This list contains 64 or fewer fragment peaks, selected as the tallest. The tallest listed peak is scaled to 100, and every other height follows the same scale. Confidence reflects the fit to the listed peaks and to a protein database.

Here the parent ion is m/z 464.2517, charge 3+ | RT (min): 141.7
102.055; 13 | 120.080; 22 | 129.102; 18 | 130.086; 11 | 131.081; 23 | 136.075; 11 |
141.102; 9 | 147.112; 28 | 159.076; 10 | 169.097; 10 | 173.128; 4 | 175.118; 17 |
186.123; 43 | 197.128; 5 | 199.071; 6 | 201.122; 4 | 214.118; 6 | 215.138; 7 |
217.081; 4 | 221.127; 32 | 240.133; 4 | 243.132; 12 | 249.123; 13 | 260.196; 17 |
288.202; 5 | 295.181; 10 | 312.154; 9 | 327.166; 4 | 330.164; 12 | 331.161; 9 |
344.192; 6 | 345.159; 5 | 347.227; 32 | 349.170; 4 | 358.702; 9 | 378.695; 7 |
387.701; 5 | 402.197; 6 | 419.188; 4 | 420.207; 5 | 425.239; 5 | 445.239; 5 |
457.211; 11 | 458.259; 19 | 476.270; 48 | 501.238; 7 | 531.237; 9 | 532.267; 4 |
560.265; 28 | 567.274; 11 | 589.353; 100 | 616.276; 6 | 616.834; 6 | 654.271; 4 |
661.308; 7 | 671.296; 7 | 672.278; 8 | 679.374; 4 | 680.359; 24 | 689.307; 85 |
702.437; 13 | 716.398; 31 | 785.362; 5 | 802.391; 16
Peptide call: SAK[Carbamidomethyl]TDEILESLK
Confidence: 0.80
Competing matches: [Carbamidomethyl]-SAKTDEILESLK, probability 0.10
The peaks do not settle the modification site.
Fragment annotation, assuming the first: immonium E at 102.055 | y1-H2O at 129.102 | y1-NH3 at 130.086 | a2 at 131.081 | y1 at 147.112 | b2 at 159.076 | int(SL-CO) at 173.128 | int(TD-H2O) at 199.071 | int(SL) at 201.122 | b4-H2O(2+) at 214.118 | int(EI-CO) at 215.138 | int(TD) at 217.081 | int(EI) at 243.132 | y2 at 260.196 | y5(2+) at 295.181 | int(LES-H2O) at 312.154 | b3-NH3 at 327.166 | int(LES) at 330.164 | b3 at 344.192 | b6(2+) at 345.159 | y3 at 347.227 | int(K[Carbamidomethyl]TD) at 402.197 | b4 at 445.239 | y4-H2O at 458.259 | y4 at 476.270 | int(K[Carbamidomethyl]TDE) at 531.237 | a5 at 532.267 | b5 at 560.265 | y5 at 589.353 | y10(2+) at 616.834 | a6 at 661.308 | b6-H2O at 671.296 | b6-NH3 at 672.278 | b6 at 689.307 | y6 at 702.437 | b7-NH3 at 785.362 | b7 at 802.391

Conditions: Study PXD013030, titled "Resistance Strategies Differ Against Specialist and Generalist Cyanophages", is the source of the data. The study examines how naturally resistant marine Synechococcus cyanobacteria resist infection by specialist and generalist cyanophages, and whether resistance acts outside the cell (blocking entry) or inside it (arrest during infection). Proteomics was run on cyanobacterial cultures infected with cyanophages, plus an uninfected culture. Protease for the digest: trypsin. Data were collected with HCD fragmentation on Q Exactive.